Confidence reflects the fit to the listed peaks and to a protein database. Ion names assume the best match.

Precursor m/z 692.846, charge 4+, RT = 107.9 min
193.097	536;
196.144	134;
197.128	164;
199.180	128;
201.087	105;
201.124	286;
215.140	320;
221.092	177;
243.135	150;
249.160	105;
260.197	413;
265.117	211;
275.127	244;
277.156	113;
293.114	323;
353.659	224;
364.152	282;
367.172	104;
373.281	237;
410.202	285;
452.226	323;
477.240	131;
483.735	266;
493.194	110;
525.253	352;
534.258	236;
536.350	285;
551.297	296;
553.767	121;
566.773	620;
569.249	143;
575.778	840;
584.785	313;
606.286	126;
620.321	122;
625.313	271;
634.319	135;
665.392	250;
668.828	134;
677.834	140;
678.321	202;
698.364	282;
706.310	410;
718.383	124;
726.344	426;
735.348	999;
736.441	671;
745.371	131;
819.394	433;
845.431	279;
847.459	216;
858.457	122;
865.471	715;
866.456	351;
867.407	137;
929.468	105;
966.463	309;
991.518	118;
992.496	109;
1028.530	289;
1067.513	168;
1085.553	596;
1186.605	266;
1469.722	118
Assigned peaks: 260.197 y2 +LK, 373.281 y3 +L, 536.350 y4 +Y, 665.392 y5 +E, 865.471 y7 +EA, 1028.530 y8 +Y, 1085.553 y9 +G, 1186.605 y10 +T, 367.172 b4, 569.249 b6 +MA, 706.310 b7 +H, 353.659 b7^2+, 819.394 b8 +I, 410.202 b8^2+, 966.463 b9 +F, 483.735 b9^2+, 1067.513 b10 +T, 534.258 b10^2+, 584.785 b11^2+ +T, 634.319 b12^2+ +V, 677.834 b13^2+ +S, 452.226 b13^3+, 735.348 b14^2+ +D, 678.321 b19^3+, 847.459 y7-H2O, 525.253 b10-H2O^2+, 575.778 b11-H2O^2+, 625.313 b12-H2O^2+, 668.828 b13-H2O^2+, 726.344 b14-H2O^2+, 193.097 internal GY-CO, 197.128 internal IT-H2O, 201.087 internal EA, 201.124 internal TV, 215.140 internal IT, 221.092 internal GY, 249.160 internal YL-CO, 265.117 internal YE-CO, 277.156 internal YL, 293.114 internal YE, 364.152 internal YEA, 493.194 internal YEAE
ID: AASHMAHIFTTVSDITGYEAEYLLK
Est. probability: 0.99
Competing matches: none
Modifications: none
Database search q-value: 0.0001
Precursor neutral mass: 2767.355 Da
Stretches of unproven order: A1-H4, M5-A6, L24-K25

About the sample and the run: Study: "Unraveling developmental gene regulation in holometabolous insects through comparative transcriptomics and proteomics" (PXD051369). organism=Bombyx mori. Conditions of this sample: material: whole animal; time: egg, freshly laid (white); stage: egg. The peptides come from proteins digested with trypsin. Instrument: Orbitrap Exploris 480 (fragmentation by HCD).